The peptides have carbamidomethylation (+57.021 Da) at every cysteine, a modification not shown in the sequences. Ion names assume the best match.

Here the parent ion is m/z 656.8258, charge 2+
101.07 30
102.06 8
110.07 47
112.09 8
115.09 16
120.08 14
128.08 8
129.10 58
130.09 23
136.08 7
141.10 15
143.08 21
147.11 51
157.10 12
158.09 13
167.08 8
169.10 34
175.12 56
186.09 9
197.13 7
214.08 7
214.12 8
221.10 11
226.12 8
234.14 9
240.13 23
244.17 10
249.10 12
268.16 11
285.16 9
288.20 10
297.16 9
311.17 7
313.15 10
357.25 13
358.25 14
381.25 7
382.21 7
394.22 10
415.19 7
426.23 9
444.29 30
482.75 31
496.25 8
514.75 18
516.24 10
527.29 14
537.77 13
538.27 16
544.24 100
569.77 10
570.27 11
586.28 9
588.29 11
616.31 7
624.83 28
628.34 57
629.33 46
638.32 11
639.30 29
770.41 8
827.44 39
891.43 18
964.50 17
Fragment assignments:
* 175.12 = y1 +R
* 444.29 = y4 +IGV
* 891.43 = y8
* 514.75 = y9 2+ +H
* 157.10 = b2 +GV
* 285.16 = b3 +Q
* 569.77 = b11 2+
* 158.09 = y1-NH3
* 770.41 = y7-CH4SO
* 827.44 = y8-CH4SO
* 964.50 = y9-CH4SO
* 482.75 = y9-CH4SO 2+
* 570.27 = y10-NH3 2+
* 129.10 = a2
* 624.83 = prec-CH4SO 2+
* 101.07 = Imm-Q
* 110.07 = Imm-H
* 112.09 = Imm-R-NH3
Putative IDs: {"GVQHGM[Oxidation]QDIGVR": 0.90}
Mods: oxidation on M6; Elemental formula: C53H89N19O18S; Precursor mass error: +1.3 ppm; Explained intensity: 37%; Observed mass: 1311.637 Da

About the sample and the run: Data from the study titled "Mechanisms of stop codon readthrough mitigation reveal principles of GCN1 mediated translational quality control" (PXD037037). Species in the dataset: Caenorhabditis elegans and Homo sapiens. Cleavage enzyme: trypsin. The mass spectrometer used was Q Exactive HF, with HCD as the fragmentation method.